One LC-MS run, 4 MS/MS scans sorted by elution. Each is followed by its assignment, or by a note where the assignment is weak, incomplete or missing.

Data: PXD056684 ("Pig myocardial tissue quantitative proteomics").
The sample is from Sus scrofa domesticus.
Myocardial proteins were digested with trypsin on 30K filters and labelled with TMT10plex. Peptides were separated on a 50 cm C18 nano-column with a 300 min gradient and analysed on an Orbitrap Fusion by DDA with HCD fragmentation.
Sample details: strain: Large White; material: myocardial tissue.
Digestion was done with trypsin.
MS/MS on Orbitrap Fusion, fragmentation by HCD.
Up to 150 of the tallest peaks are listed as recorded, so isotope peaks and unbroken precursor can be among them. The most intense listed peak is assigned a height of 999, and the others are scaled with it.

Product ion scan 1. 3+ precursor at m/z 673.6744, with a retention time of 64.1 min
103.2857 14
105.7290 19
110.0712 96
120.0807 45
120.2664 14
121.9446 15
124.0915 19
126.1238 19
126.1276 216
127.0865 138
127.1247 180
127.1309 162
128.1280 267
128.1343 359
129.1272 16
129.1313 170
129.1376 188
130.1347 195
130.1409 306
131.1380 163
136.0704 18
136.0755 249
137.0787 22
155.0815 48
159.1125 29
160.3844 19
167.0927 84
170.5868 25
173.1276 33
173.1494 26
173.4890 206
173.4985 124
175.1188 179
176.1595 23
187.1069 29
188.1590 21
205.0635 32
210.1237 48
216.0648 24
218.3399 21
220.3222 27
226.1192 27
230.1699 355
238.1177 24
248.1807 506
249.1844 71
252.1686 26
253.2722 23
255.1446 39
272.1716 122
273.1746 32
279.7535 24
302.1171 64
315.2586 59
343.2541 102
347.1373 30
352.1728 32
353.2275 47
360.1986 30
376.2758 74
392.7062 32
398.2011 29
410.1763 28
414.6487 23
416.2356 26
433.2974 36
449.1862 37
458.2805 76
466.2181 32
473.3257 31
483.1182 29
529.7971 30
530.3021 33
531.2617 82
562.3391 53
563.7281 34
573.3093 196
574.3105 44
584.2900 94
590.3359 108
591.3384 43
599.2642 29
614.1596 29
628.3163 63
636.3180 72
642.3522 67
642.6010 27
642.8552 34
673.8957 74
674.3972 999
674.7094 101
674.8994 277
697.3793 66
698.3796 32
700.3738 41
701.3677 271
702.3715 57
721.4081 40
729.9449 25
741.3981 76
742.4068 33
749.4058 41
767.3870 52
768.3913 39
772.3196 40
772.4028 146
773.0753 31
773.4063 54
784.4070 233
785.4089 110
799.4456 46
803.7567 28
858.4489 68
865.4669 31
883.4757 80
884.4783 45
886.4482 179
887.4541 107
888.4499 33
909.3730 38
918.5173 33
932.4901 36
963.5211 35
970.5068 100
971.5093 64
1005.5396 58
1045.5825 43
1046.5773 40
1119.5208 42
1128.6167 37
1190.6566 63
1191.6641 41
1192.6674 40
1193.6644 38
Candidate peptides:
* [+229.1629]-LDDQANYSVSLTNH[+57.0215]R | 0.75
Assignments: {"128.1343": "reporter", "230.1699": "cleaved tag", "130.1409": "reporter", "701.3677": "b4", "128.1280": "reporter", "136.0755": "Imm-Y", "784.4070": "y6", "126.1276": "reporter", "573.3093": "b3", "130.1347": "reporter", "129.1376": "reporter", "127.1247": "reporter", "175.1188": "y1", "886.4482": "b6", "129.1313": "reporter", "131.1380": "reporter", "127.1309": "reporter", "772.4028": "b5", "785.4089": "y6 13C", "887.4541": "b6 13C", "343.2541": "b1", "970.5068": "y8", "110.0712": "Imm-H", "584.2900": "y4", "883.4757": "y7", "458.2805": "b2", "858.4489": "a6", "697.3793": "y5", "971.5093": "y8 13C", "315.2586": "a1", "702.3715": "b4 13C", "773.4063": "b5 13C", "767.3870": "y6-NH3", "884.4783": "y7 13C", "574.3105": "b3 13C", "1119.5208": "b8-NH3", "768.3913": "y6-NH3 13C", "888.4499": "b6 13C2", "466.2181": "y3-NH3", "352.1728": "y2-NH3", "698.3796": "y5 13C", "392.7062": "y6++", "865.4669": "y7-H2O", "410.1763": "TNH[+57.0215] internal", "137.0787": "Imm-Y 13C", "126.1238": "reporter", "129.1272": "reporter"}

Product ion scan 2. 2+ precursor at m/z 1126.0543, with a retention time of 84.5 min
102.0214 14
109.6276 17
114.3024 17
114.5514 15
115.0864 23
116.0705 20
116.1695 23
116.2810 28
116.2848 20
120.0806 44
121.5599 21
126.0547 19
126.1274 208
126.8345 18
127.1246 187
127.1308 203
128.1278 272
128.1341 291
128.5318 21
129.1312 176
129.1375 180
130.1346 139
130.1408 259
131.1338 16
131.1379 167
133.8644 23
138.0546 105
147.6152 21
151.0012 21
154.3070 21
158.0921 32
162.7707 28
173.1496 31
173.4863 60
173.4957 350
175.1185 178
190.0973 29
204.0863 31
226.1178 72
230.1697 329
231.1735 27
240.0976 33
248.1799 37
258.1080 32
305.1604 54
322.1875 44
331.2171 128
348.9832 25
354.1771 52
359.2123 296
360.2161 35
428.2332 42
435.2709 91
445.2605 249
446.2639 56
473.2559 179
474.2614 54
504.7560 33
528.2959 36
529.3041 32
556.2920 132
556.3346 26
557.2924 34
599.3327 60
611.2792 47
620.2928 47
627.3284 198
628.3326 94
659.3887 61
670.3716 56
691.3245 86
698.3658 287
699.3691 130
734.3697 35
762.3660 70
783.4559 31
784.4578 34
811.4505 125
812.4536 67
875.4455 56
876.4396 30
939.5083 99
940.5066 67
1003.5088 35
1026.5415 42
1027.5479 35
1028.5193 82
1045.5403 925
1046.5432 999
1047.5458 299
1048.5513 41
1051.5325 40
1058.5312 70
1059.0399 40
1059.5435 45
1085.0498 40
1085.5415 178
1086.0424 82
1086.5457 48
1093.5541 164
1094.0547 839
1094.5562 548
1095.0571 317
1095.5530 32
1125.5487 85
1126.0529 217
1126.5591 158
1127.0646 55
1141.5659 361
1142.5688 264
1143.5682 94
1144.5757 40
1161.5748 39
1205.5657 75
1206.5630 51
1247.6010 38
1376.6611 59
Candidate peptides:
* [+229.1629]-ENM[+15.9949]AALQSDPQQQELFR picked at isotope +1 | 0.99
Share of listed intensity explained: 83%
Assignments: {"1046.5432": "y8 13C", "1045.5403": "y8", "1094.0547": "p-CH4SO++ 13C", "1094.5562": "p-CH4SO++ 13C2", "1141.5659": "b9-CH4SO", "230.1697": "cleaved tag", "1095.0571": "p-CH4SO++ 13C3", "1047.5458": "y8 13C2", "359.2123": "b1", "128.1341": "reporter", "698.3658": "b5-CH4SO", "128.1278": "reporter", "1142.5688": "b9-CH4SO 13C", "130.1408": "reporter", "445.2605": "a2", "1126.0529": "p++ 13C", "126.1274": "reporter", "127.1308": "reporter", "627.3284": "b4-CH4SO", "127.1246": "reporter", "129.1375": "reporter", "473.2559": "b2", "175.1185": "y1", "129.1312": "reporter", "131.1379": "reporter", "1093.5541": "p-CH4SO++", "1126.5591": "p++ 13C2", "130.1346": "reporter", "556.2920": "b3-CH4SO", "699.3691": "b5-CH4SO 13C", "331.2171": "a1", "811.4505": "b6-CH4SO", "939.5083": "b7-CH4SO", "1143.5682": "b9-CH4SO 13C2", "628.3326": "b4-CH4SO 13C", "435.2709": "y3", "691.3245": "b4", "1125.5487": "p++", "1028.5193": "y8-NH3", "1205.5657": "b9", "762.3660": "b5", "940.5066": "b7-CH4SO 13C", "812.4536": "b6-CH4SO 13C", "875.4455": "b6", "446.2639": "a2 13C", "1127.0646": "p++ 13C3", "305.1604": "y2-NH3", "474.2614": "b2 13C", "354.1771": "PQQ internal", "1206.5630": "b9 13C", "620.2928": "b3", "611.2792": "PQQQE internal", "322.1875": "y2", "120.0806": "Imm-F", "1026.5415": "b8-CH4SO", "1048.5513": "y8 13C3", "1144.5757": "b9-CH4SO 13C3", "1247.6010": "y10", "734.3697": "a5", "1003.5088": "b7", "360.2161": "b1 13C", "1027.5479": "b8-CH4SO 13C", "557.2924": "b3-CH4SO 13C", "158.0921": "y1-NH3", "231.1735": "cleaved tag 13C", "131.1338": "reporter"}

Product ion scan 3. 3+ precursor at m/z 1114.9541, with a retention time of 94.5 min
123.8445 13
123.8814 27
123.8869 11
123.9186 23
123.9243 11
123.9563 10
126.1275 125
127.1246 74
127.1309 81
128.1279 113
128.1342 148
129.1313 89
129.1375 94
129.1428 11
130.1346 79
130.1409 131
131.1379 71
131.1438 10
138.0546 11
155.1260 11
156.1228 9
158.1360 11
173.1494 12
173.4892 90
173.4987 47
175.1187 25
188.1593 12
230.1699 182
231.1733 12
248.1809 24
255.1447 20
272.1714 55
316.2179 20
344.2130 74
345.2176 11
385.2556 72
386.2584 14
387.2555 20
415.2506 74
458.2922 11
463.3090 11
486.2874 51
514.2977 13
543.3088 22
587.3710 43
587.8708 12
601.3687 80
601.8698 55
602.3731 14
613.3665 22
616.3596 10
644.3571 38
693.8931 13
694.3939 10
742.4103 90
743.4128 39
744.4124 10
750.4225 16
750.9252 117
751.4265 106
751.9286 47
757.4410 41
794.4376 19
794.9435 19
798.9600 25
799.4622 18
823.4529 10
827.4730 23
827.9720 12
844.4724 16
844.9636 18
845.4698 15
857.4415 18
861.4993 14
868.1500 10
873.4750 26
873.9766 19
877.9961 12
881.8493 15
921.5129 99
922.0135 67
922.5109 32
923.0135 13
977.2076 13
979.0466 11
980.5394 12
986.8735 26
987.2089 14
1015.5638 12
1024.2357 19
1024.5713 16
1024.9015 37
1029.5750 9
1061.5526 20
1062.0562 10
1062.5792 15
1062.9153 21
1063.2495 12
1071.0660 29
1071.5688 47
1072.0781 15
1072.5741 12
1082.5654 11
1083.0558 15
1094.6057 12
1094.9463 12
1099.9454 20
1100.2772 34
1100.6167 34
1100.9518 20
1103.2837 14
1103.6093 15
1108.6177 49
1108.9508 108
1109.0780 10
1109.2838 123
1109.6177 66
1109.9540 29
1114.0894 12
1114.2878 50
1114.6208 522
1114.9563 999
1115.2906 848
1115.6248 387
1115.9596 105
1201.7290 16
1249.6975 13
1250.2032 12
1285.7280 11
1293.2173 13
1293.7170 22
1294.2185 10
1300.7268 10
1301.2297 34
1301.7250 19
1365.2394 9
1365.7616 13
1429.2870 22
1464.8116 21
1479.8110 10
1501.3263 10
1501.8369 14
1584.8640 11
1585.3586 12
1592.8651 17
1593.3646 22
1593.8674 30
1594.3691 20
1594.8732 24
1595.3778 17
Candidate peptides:
* [+229.1629]-NAAGTISK[+229.1629]PSDSTGPITAK[+229.1629]DEVELPR picked at isotope +1 | 0.99
Share of listed intensity explained: 83%
Assignments: {"1114.9563": "p+++ 13C", "1115.2906": "p+++ 13C2", "1114.6208": "p+++", "1115.6248": "p+++ 13C3", "230.1699": "cleaved tag", "128.1342": "reporter", "130.1409": "reporter", "126.1275": "reporter", "1109.2838": "p-NH3+++ 13C", "750.9252": "b11++", "128.1279": "reporter", "1108.9508": "p-NH3+++", "751.4265": "b11++ 13C", "921.5129": "y15++", "129.1375": "reporter", "742.4103": "y6", "129.1313": "reporter", "127.1309": "reporter", "601.3687": "b8++", "130.1346": "reporter", "415.2506": "b2", "344.2130": "b1", "127.1246": "reporter", "385.2556": "y3", "131.1379": "reporter", "922.0135": "y15++ 13C", "1109.6177": "p-NH3+++ 13C2", "272.1714": "y2", "601.8698": "b8++ 13C", "486.2874": "b3", "1108.6177": "p-H2O+++", "1071.5688": "y18++ 13C", "751.9286": "b11++ 13C2", "757.4410": "b6", "743.4128": "y6 13C", "644.3571": "b5", "1301.2297": "b20++ 13C", "922.5109": "y15++ 13C2", "1109.9540": "p-NH3+++ 13C3", "1071.0660": "y18++", "873.4750": "b14++", "175.1187": "y1", "798.9600": "y12++", "827.4730": "y13++", "1293.7170": "y20++ 13C", "613.3665": "y5", "543.3088": "b4", "387.2555": "a2", "316.2179": "a1", "255.1447": "y2-NH3", "1301.7250": "b20++ 13C2", "873.9766": "b14++ 13C", "794.4376": "b12++", "794.9435": "b12++ 13C", "799.4622": "y12++ 13C", "857.4415": "y7", "844.9636": "b13++", "844.4724": "b7", "1201.7290": "b8", "1072.0781": "y18++ 13C2", "845.4698": "b13++ 13C", "602.3731": "b8++ 13C2", "386.2584": "y3 13C", "514.2977": "y4", "1293.2173": "y20++", "1249.6975": "y19++", "923.0135": "y15++ 13C3", "693.8931": "y10++", "877.9961": "y14++", "231.1733": "cleaved tag 13C", "1072.5741": "y18++ 13C3", "1250.2032": "y19++ 13C", "827.9720": "y13++ 13C", "458.2922": "a3", "129.1428": "reporter", "345.2176": "b1 13C", "1285.7280": "y9", "616.3596": "a5", "694.3939": "y10++ 13C", "1294.2185": "y20++ 13C2", "744.4124": "y6 13C2", "1300.7268": "b20++", "131.1438": "reporter", "1365.2394": "b21++"}

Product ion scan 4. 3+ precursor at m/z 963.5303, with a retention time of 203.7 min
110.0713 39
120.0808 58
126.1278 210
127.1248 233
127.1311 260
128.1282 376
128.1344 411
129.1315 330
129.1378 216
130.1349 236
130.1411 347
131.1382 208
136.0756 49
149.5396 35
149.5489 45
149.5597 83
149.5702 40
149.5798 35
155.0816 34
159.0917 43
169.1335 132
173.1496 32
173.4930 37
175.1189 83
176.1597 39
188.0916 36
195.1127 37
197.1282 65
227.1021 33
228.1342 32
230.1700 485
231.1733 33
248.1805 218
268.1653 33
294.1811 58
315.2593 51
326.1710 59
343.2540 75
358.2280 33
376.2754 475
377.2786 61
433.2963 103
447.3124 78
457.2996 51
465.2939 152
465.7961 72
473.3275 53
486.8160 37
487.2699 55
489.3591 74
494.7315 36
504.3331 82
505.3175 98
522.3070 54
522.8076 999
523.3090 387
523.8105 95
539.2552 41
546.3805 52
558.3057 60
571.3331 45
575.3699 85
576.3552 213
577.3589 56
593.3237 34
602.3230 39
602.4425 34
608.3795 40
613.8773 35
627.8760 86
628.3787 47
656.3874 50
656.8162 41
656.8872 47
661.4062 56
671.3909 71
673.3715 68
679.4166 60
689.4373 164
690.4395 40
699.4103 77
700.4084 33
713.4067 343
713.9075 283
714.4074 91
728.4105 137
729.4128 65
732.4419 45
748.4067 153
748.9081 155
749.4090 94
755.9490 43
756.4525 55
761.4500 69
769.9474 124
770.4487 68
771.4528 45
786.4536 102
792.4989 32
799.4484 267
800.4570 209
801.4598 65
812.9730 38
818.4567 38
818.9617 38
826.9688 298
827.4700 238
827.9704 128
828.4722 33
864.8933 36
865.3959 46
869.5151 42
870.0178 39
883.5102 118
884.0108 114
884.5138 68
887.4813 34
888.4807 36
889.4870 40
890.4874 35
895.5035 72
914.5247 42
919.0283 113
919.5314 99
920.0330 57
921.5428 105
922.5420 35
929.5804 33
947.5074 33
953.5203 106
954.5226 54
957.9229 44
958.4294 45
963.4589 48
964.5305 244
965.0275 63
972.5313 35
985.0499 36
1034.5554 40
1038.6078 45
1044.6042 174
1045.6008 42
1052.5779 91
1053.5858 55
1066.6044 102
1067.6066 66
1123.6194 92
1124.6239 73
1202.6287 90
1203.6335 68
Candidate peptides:
* [+229.1629]-QEALGAPGLPVEPPVPASGEWAAGK[+229.1629] picked at isotope +2 | 0.99
Share of listed intensity explained: 42%
Assignments: {"230.1700": "cleaved tag", "376.2754": "y1", "128.1344": "reporter", "128.1282": "reporter", "130.1411": "reporter", "129.1315": "reporter", "799.4484": "b6", "127.1311": "reporter", "130.1349": "reporter", "127.1248": "reporter", "129.1378": "reporter", "126.1278": "reporter", "800.4570": "b6 13C", "131.1382": "reporter", "748.9081": "y13++ 13C", "748.4067": "y13++", "728.4105": "b5", "953.5203": "b8", "433.2963": "y2", "1066.6044": "b9", "749.4090": "y13++ 13C2", "1202.6287": "y10", "575.3699": "y4", "504.3331": "y3", "671.3909": "b4", "761.4500": "y5", "1203.6335": "y10 13C", "1067.6066": "b9 13C", "801.4598": "b6 13C2", "729.4128": "b5 13C", "377.2786": "y1 13C", "558.3057": "b3", "326.1710": "PVE internal", "294.1811": "PPV internal", "487.2699": "b2", "954.5226": "b8 13C", "1038.6078": "a9", "771.4528": "a6", "159.0917": "Imm-W", "1034.5554": "y8", "593.3237": "PGLPVE internal", "947.5074": "y7", "268.1653": "PGL internal", "358.2280": "b1", "231.1733": "cleaved tag 13C"}